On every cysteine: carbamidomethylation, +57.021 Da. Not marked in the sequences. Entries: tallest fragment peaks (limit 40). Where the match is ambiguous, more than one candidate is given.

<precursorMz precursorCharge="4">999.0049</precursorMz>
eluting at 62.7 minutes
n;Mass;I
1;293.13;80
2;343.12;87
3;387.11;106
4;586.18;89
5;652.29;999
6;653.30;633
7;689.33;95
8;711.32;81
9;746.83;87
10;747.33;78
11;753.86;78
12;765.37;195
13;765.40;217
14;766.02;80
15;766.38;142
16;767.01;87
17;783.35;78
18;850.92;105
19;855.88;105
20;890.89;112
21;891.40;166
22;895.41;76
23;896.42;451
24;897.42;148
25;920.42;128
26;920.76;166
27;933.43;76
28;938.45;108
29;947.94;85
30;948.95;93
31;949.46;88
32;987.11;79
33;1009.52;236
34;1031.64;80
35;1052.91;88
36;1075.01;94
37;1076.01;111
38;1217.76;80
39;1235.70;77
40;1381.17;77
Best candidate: EM(ox)QSEAGAAGALHGALAAGAIATTFTASQGLLLMIPNMYK (fairly high)
Matched intensity: 49%
Bonds covered: 8 of 39
Assignments:
652.29,y5
765.40,y6
896.42,y7
1009.52,y8
1235.70,y10
855.88,b19++
890.89,b20++
947.94,b21++
293.13,y2-NH3
747.33,y6-H2O
1217.76,y10-H2O
387.11,b3-H2O
938.45,b21-H2O++
1075.01,b24-H2O++
897.42,y7 13C

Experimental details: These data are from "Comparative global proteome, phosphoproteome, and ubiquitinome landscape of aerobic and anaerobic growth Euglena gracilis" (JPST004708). Sample: Euglena gracilis. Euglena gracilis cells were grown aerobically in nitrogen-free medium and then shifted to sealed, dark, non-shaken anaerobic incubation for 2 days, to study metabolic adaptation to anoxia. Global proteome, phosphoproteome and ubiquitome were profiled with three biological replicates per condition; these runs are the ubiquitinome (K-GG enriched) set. Experimental condition: strain: NIES-48; material: cells; treatment: anaerobic (sealed, dark, no shaking, 2 days); medium: nitrogen-free modified Cramer-Myers medium pH 3.5; extract: K-epsilon-GG ubiquitin remnant peptide enrichment; method: timsTOF HT, 60 min gradient, DDA. Cleaved with trypsin. Low-resolution MS/MS; allow 0.5 m/z on fragment masses.